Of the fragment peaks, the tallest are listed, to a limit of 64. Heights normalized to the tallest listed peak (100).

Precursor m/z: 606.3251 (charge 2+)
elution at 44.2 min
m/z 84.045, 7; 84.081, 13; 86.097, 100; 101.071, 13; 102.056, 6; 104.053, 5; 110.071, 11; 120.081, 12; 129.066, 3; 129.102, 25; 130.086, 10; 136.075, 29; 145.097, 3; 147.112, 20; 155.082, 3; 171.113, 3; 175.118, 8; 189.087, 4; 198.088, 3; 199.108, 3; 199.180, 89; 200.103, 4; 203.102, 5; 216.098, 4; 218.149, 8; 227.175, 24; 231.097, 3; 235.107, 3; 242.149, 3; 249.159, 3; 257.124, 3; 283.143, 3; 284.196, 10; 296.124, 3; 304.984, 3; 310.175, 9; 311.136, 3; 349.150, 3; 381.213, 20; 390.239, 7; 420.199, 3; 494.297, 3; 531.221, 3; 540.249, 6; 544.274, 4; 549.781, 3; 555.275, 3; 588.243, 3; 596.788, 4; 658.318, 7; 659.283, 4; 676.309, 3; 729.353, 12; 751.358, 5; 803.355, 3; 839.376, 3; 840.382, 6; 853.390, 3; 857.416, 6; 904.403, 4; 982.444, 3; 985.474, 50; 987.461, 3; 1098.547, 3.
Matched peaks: 147.112 = y1 +K, 310.175 = y2 +Y, 381.213 = y3 +A, 544.274 = y4 +Y, 658.318 = y5 +N, 729.353 = y6 +A, 857.416 = y7 +Q, 985.474 = y9 +GA, 1098.547 = y10 +I, 549.781 = y10++, 227.175 = b2 +LI, 284.196 = b3 +G, 129.102 = y1-H2O, 130.086 = y1-NH3, 840.382 = y7-NH3, 199.180 = a2, 129.066 = internal GA, 171.113 = internal IG, 200.103 = internal AQ, 235.107 = internal YA, 242.149 = internal IGA, 257.124 = internal GAQ, 349.150 = internal ANY, 84.045 = imm Q-NH3, 84.081 = imm K-NH3, 86.097 = imm L/I, 101.071 = imm Q, 136.075 = imm Y
Call: LIGAQANYAYK
Posterior probability: 99%
PTMs: none; Share of listed intensity explained: 76%; Order not fixed by the main ion series: none

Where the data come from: Enzyme used for proteolysis: trypsin. Acquisition: HCD on Q Exactive HF-X.